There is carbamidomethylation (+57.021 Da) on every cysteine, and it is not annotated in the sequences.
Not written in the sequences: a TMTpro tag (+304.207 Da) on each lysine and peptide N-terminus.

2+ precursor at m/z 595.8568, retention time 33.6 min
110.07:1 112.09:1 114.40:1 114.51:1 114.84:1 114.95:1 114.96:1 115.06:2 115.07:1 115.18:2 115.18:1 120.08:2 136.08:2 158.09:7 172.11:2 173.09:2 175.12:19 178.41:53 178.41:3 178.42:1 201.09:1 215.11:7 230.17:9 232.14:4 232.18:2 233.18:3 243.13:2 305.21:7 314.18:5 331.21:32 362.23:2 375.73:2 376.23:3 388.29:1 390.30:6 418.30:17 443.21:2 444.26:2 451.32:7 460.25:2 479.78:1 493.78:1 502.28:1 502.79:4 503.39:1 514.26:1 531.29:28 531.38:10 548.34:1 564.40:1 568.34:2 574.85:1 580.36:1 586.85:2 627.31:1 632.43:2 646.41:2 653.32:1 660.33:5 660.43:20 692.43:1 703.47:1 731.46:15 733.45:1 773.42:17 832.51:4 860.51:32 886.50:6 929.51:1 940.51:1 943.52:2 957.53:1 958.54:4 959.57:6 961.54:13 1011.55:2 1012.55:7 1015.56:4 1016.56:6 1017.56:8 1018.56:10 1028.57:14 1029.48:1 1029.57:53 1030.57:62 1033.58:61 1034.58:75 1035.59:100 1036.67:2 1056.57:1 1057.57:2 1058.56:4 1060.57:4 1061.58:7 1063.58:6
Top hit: LLEAEVGR, 0.99
Mods: only the fixed ones
Precursor error: -0.1 ppm
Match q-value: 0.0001
Protein: Protocadherin-8 (PCDH8, O95206)
Protein's organism: Homo sapiens
Order taken from the database: none
Peak identities: 860.51 (b5), 331.21 (y3), 531.29 (y5), 660.43 (b3), 175.12 (y1), 418.30 (b1), 773.42 (y7), 731.46 (b4), 531.38 (b2), 305.21 (cleaved tag), 158.09 (y1-NH3), 215.11 (y2-NH3), 390.30 (a1), 959.57 (b6), 314.18 (y3-NH3), 660.33 (y6), 232.14 (y2), 832.51 (a5), 443.21 (int LEAE), 586.85 (precursor-H2O²⁺), 460.25 (y4), 632.43 (a3), 514.26 (y5-NH3), 112.09 (immonium R-NH3), 503.39 (a2)

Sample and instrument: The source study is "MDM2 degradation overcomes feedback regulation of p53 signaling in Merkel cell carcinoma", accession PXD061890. In terms of species, the sample is from Homo sapiens. The peptides come from proteins digested with trypsin. Fragmentation by HCD; spectra measured on Orbitrap Fusion Lumos.